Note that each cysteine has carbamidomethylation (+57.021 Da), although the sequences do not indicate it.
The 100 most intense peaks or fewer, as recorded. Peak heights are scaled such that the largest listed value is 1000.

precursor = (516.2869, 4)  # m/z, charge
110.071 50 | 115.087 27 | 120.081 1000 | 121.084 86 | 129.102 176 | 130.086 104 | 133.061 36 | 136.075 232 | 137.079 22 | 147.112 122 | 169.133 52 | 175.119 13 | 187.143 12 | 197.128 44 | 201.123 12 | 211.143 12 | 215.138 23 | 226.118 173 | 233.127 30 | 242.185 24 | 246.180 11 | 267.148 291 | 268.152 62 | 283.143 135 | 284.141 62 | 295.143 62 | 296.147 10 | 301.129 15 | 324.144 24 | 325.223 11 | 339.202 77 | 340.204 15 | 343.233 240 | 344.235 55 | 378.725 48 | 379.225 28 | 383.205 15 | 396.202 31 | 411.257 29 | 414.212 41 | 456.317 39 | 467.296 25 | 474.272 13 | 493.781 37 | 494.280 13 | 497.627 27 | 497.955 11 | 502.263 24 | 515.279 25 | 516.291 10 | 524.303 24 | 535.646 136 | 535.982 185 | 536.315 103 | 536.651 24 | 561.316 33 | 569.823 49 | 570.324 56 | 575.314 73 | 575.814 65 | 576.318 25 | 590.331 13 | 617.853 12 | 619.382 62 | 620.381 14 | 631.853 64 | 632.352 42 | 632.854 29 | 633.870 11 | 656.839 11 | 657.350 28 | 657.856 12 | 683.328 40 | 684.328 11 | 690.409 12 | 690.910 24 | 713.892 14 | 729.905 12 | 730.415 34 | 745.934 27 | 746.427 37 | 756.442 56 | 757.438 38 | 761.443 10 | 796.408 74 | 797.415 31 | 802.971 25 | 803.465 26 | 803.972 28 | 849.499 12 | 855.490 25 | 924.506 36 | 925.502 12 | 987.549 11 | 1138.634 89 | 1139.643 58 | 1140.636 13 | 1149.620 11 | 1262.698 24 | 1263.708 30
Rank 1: FFYPQLKPWVHYIPVK
Match confidence: 0.99
Could also be: none
Mods: none
Formula: C107H148N22O20
Precursor mass error: -2.7 ppm
Explained intensity: 79%
Cleavages seen: 11 of 15
From protein: Protein O-glucosyltransferase 1 (POGLUT1, Q8NBL1)
Position in protein: 300-315
Taxon: Homo sapiens
Residues whose order the peaks leave open: P4-Q5, P8-V10
Interpreted peaks: 110.07 imm. H, 120.08 imm. F, 121.08 imm. F 13C, 129.10 y1-H2O, 130.09 y1-NH3, 136.08 imm. Y, 137.08 imm. Y 13C, 147.11 y1, 169.13 internal PV-CO, 197.13 internal PV, 211.14 internal IP, 226.12 internal PQ, 242.19 internal LK, 246.18 y2, 267.15 a2, 268.15 a2 13C, 284.14 internal PW, 295.14 b2, 296.15 b2 13C, 301.13 internal HY, 325.22 y3-H2O, 339.20 internal PQL, 340.20 internal PQL 13C, 343.23 y3, 344.24 y3 13C, 378.73 y6++, 379.23 y6++ 13C, 383.21 internal PWV, 414.21 internal HYI, 456.32 y4, 467.30 internal PQLK, 502.26 b8-H2O++, 516.29 prec++++, 535.65 y13+++, 535.98 y13+++ 13C, 536.32 y13+++ 13C2, 536.65 y13+++ 13C3, 561.32 y9-NH3++, 569.82 y9++, 570.32 y9++ 13C, 619.38 y5, 620.38 y5 13C, 633.87 y10++, 683.33 b5, 684.33 b5 13C, 690.41 y11++, 745.93 y12-NH3++, 756.44 y6, 757.44 y6 13C, 796.41 b6, 797.42 b6 13C, 802.97 y13++, 924.51 b7, 925.50 b7 13C, 1138.63 y9, 1139.64 y9 13C

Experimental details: Derived from Homo sapiens. Precursors were fragmented using HCD.